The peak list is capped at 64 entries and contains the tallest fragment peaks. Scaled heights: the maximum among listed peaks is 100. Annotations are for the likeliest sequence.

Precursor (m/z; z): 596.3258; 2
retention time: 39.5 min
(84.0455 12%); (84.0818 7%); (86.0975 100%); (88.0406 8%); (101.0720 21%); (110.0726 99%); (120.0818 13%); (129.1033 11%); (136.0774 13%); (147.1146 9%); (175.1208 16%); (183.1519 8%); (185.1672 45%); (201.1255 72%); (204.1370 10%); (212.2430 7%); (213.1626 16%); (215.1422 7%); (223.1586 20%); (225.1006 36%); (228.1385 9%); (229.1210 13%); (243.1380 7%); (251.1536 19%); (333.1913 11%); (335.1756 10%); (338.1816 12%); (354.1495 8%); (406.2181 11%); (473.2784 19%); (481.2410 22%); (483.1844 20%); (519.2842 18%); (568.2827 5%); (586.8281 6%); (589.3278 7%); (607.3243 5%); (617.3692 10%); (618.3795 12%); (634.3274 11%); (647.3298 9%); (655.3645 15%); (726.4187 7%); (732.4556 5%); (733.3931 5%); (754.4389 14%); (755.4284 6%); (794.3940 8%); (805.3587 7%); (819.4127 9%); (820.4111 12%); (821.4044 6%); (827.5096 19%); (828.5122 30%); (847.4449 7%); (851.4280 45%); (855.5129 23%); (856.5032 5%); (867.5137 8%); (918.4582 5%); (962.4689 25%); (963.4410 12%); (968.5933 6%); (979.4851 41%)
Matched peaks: 84.05 (Q-NH3 immonium), 86.10 (L/I immonium), 101.07 (Q immonium), 120.08 (F immonium), 175.12 (y1+), 185.17 (a2+), 213.16 (b2+), 333.19 (y3+), 481.24 (y8-H2O++), 647.33 (y5+), 655.36 (b6-H2O+), 794.39 (y6+), 851.43 (y7+), 962.47 (y8-NH3+), 979.49 (y8+)
Ranking: {"IVQGFQWGTR": 0.99}
PTMs: none; Chemical formula: C55H82N16O14; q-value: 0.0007; Protein: 116 kDa U5 small nuclear ribonucleoprotein component (EFTUD2, Q15029); Taxon: Homo sapiens; Termini: one end was not made by the enzyme

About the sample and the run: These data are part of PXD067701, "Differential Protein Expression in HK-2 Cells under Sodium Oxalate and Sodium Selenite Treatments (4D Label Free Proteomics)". The origin of the sample is Homo sapiens. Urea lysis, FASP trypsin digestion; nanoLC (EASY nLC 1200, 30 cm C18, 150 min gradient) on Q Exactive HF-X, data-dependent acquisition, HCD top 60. Recorded for this sample: strain: HK-2; material: cells. Proteins were digested with trypsin. Precursor fragmentation: HCD.